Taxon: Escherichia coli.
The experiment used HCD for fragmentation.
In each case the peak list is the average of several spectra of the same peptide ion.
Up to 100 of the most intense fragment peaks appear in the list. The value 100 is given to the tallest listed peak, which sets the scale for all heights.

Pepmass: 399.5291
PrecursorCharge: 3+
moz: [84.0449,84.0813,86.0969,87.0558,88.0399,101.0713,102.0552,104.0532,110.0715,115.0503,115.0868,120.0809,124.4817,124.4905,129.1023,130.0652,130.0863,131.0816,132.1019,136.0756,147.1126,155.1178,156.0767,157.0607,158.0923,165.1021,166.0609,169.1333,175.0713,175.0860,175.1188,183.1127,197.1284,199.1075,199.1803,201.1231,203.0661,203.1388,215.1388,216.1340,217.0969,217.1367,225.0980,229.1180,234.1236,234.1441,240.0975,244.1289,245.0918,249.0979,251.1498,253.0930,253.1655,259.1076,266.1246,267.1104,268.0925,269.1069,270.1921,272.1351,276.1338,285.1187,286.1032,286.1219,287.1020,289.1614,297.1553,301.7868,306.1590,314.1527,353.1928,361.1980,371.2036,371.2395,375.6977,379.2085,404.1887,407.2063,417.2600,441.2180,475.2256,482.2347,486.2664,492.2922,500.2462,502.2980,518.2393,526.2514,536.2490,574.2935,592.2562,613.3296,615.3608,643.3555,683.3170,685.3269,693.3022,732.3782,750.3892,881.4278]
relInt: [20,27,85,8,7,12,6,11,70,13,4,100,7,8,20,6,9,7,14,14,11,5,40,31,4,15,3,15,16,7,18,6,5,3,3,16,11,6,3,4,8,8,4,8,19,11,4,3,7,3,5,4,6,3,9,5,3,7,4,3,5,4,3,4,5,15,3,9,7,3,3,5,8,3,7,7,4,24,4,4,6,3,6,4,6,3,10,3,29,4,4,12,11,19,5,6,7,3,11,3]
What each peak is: 147.1126 = y(1)+; 234.1441 = y(2)+; 371.2036 = y(3)+; 500.2462 = y(4)+; 613.3296 = y(5)+; 750.3892 = y(6)+; 375.6977 = y(6)++; 881.4278 = y(7)+; 441.2180 = y(7)++; 203.0661 = b(2)+; 129.1023 = y(1)-H2O+; 130.0863 = y(1)-NH3+; 216.1340 = y(2)-H2O+; 353.1928 = y(3)-H2O+; 482.2347 = y(4)-H2O+; 732.3782 = y(6)-H2O+; 175.0713 = a(2)+; 84.0449 = imm(E-H2O); 84.0813 = imm(K-NH3); 86.0969 = imm(L/I); 88.0399 = imm(D); 102.0552 = imm(E); 104.0532 = imm(M); 110.0715 = imm(H)
Proposed peptide: SDLMHLEHSK
P(correct): 99%
Formula: C50H81N15O17S
Explained intensity: 34%
Protein: Uncharacterized HTH-type transcriptional regulator YciT (yciT, P76034)
Protein positions: 232-241